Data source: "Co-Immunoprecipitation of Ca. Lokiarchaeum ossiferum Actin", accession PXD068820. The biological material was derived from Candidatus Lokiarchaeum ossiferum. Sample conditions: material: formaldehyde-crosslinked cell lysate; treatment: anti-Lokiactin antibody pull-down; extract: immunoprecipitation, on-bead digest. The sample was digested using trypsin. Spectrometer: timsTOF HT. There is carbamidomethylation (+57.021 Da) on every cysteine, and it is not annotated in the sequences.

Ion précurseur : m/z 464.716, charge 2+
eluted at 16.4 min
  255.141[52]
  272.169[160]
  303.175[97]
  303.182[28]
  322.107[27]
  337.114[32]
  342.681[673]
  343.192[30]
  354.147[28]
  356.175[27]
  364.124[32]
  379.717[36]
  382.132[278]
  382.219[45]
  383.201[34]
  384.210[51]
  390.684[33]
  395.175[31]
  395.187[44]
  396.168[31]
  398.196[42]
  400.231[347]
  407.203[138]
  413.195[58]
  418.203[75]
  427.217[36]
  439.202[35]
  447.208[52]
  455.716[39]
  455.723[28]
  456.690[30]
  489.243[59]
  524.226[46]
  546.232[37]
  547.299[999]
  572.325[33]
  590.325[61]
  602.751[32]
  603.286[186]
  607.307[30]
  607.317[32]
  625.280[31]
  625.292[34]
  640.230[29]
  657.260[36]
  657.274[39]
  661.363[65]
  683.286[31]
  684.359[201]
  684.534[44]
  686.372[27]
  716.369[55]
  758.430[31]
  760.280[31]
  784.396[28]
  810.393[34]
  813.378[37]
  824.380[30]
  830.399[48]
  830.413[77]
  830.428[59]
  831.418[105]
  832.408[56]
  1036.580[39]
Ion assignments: 272.169: y(2), 400.231: y(3), 547.299: y(4), 684.359: y(5), 342.681: y(5)++, 407.203: y(6)++, 382.132: b(3), 657.260: b(5), 255.141: y(2)-NH3, 382.219: y(3)-H2O, 383.201: y(3)-NH3, 398.196: y(6)-H2O++, 364.124: b(3)-H2O, 640.230: b(5)-NH3, 354.147: a(3), 455.716: prec-H2O++, 413.195: internal HFQ
Suggested sequence: DEHFQPR (confidence 99%)
PTMs: none | Calculated monoisotopic mass: 927.4199 Da | Matched intensity: 60% | Bonds covered: 5 of 6 | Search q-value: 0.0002 | Precursor neutral mass: 927.417 Da